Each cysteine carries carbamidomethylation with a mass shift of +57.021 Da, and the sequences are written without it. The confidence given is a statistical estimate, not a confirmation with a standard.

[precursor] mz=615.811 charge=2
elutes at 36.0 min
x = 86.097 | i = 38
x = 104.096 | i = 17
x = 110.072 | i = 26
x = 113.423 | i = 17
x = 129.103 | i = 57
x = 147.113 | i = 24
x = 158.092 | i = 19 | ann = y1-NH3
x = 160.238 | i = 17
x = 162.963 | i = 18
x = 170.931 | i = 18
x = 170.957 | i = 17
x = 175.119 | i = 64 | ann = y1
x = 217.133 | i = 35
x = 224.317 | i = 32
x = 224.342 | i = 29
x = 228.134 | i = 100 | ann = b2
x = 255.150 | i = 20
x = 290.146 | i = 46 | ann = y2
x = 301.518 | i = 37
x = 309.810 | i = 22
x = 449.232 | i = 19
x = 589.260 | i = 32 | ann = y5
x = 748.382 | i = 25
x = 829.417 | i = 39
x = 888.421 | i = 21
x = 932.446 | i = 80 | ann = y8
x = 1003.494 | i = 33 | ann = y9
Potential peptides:
- VQAPFVSPDDR [99%]
Modifications: none
Cleavages seen: 5 of 10
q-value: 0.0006
Neutral mass: 1229.607 Da
Order taken from the database: V1-Q2, P4-V6, S7-D9

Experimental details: Sample origin: Streptomyces peucetius subsp. caesius. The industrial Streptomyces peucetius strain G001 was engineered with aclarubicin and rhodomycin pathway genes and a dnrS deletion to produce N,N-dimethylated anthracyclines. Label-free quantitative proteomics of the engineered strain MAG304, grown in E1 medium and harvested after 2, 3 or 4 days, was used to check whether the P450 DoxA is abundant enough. The proteins had been digested by trypsin. Peptides were fragmented with HCD and the spectra were recorded on Q Exactive HF.